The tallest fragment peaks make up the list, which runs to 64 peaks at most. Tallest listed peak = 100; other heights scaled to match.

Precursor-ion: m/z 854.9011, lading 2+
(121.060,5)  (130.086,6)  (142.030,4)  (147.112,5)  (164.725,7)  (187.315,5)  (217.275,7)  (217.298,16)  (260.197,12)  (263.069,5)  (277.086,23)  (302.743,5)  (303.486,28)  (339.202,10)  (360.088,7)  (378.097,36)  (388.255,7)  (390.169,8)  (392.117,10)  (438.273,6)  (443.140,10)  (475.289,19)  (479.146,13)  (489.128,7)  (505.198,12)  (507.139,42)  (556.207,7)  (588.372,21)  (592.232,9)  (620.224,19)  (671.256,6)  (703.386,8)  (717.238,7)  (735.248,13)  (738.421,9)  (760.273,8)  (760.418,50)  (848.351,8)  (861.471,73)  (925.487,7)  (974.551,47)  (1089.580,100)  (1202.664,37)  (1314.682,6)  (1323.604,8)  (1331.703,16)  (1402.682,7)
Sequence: DDM(+15.99)ELDLTGDLSQLK
P(correct): 99%
Modified residues: oxidation on M3
Chemical formula: C70H117N17O30S
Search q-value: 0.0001
Protein's organism: Drosophila melanogaster
Measured neutral mass: 1707.788 Da
What each peak is:
130.086 → y1-17
147.112 → y1
260.197 → y2
263.069 → internal DM(+15.99)
277.086 → internal M(+15.99)E
360.088 → b3-18
378.097 → b3
388.255 → y3
390.169 → internal M(+15.99)EL
443.140 → b4-64
475.289 → y4
479.146 → a4
489.128 → b4-18
505.198 → internal DM(+15.99)EL
507.139 → b4
588.372 → y5
592.232 → a5
620.224 → b5
671.256 → b6-64
717.238 → b6-18
735.248 → b6
760.418 → y7
861.471 → y8
974.551 → y9
1089.580 → y10
1202.664 → y11
1314.682 → y12-17
1331.703 → y12

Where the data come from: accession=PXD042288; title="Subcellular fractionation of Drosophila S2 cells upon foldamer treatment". Biological source: Drosophila melanogaster. Conditions of this sample: material: cultured cells; medium: Schneider's Drosophila medium; time: 48 h. Digest: trypsin. The instrument in this experiment was Q Exactive HF; ions were fragmented by HCD.